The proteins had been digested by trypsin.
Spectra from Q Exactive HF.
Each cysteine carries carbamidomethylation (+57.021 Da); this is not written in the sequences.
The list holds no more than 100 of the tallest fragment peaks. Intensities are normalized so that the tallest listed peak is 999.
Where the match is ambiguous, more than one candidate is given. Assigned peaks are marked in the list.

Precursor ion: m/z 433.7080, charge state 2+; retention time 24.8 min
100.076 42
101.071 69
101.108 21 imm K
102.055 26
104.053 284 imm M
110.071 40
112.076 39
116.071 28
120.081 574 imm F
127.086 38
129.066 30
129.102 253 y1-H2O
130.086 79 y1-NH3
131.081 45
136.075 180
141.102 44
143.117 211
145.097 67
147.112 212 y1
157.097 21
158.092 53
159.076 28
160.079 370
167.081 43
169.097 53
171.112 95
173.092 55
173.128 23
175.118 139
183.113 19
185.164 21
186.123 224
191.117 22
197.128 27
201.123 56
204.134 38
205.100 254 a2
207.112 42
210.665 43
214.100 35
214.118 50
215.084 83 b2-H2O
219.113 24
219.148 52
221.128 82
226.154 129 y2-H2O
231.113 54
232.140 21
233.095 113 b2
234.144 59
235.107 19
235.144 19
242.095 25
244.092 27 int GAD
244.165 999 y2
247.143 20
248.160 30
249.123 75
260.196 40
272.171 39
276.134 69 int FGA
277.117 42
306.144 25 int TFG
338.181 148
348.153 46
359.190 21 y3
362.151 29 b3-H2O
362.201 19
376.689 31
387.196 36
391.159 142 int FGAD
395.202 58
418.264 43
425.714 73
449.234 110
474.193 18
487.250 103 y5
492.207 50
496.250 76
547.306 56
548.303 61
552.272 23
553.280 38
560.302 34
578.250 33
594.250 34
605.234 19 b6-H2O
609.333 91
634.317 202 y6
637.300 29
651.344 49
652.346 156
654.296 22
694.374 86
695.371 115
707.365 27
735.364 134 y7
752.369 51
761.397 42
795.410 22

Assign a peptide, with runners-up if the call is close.
MTFGADPK
Confidence: 99%

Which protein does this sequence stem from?
THAP domain-containing protein 4-like (LOC116291169, A0A6P8HNA9, Actinia tenebrosa), residues 139 to 146.